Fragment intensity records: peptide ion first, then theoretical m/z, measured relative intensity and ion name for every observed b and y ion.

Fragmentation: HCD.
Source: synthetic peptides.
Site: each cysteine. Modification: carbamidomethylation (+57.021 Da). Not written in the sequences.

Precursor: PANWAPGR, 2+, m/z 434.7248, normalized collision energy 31
```text
  "169.10","100" <b2>
  "175.12","40" <y1>
  "232.14","3" <y2>
  "283.14","35" <b3>
  "293.66","2" <y5^2>
  "329.19","46" <y3>
  "350.68","2" <y6^2>
  "386.20","1" <y7^2>
  "400.23","48" <y4>
  "469.22","3" <b4>
  "540.26","3" <b5>
  "586.31","44" <y5>
  "637.31","2" <b6>
  "694.33","1" <b7>
  "700.35","82" <y6>
  "771.39","67" <y7>
```

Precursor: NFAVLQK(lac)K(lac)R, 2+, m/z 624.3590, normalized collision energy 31
```text
  "175.12","36" <y1>
  "262.12","93" <b2>
  "333.16","92" <b3>
  "352.21","8" <y4^2>
  "375.24","12" <y2>
  "408.75","7" <y5^2>
  "432.22","13" <b4>
  "458.28","1" <y6^2>
  "493.80","1" <y7^2>
  "537.30","1" <b8^2>
  "567.34","1" <y8^2>
  "575.35","24" <y3>
  "673.37","1" <b6>
  "703.41","56" <y4>
  "816.49","100" <y5>
  "873.48","1" <b7>
  "915.56","54" <y6>
  "986.60","86" <y7>
```

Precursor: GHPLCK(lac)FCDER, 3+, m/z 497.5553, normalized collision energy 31
```text
  "175.12","72" <y1>
  "195.09","60" <b2>
  "203.12","1" <b4^2>
  "292.14","12" <b3>
  "304.16","100" <y2>
  "383.19","6" <b6^2>
  "405.22","26" <b4>
  "419.19","23" <y3>
  "456.72","14" <b7^2>
  "463.71","2" <y6^2>
  "579.22","1" <y4>
  "648.79","9" <y9^2>
  "765.37","3" <b6>
  "912.44","8" <b7>
  "926.40","1" <y6>
```

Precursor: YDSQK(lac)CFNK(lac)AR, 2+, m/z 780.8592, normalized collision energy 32
```text
  "175.12","52" <y1>
  "246.16","56" <y2>
  "279.10","100" <b2>
  "366.13","17" <b3>
  "446.27","38" <y3>
  "494.19","19" <b4>
  "560.32","71" <y4>
  "598.30","1" <y8^2>
  "694.30","22" <b5>
  "707.38","84" <y5>
  "867.41","1" <y6>
  "1195.59","1" <y8>
  "1386.60","1" <b10>
```